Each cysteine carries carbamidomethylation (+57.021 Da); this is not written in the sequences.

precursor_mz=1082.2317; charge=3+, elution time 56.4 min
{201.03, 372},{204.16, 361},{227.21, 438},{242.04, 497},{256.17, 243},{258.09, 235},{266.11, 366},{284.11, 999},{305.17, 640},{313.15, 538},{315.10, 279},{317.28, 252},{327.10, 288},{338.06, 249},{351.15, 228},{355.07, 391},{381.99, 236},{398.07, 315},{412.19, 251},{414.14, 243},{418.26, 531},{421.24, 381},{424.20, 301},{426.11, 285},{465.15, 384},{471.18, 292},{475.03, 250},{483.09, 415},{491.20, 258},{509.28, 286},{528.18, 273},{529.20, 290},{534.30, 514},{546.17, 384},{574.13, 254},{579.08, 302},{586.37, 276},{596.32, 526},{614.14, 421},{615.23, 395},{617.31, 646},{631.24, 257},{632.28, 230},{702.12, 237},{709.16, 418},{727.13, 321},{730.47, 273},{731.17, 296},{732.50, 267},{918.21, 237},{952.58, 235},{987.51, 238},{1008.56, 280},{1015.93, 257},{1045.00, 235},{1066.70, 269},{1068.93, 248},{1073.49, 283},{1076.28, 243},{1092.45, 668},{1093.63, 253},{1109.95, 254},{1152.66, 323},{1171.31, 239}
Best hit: ISTAGTTIPVSHISSNWKENM[Oxidation]MLLAQLTGK [45%]; ISTAGTTIPVSHISSNWKENMM[Oxidation]LLAQLTGK [45%]
Protein match: Iron-uptake system-binding protein (feuA, P40409)
Position in protein: 133-162
Interpreted peaks for the first candidate:
m/z 201.03: b2
m/z 204.16: y2
m/z 284.11: b3-H2O
m/z 305.17: y3
m/z 412.19: b5-H2O
m/z 418.26: y4
m/z 546.17: y5
m/z 617.31: y6
m/z 727.13: b15 2+
m/z 730.47: y7
m/z 1076.28: p-H2O 3+
m/z 1152.66: y20 2+

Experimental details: Sample from Bacillus subtilis subsp. subtilis NCIB 3610 = ATCC 6051 = DSM 10. Sample conditions: strain: NCIB 3610; material: pellicle biofilm cells; time: 32 h. The digest was prepared with trypsin. Tandem mass spectra were obtained by HCD. Fragments were measured at unit resolution, so match them within 0.5 m/z.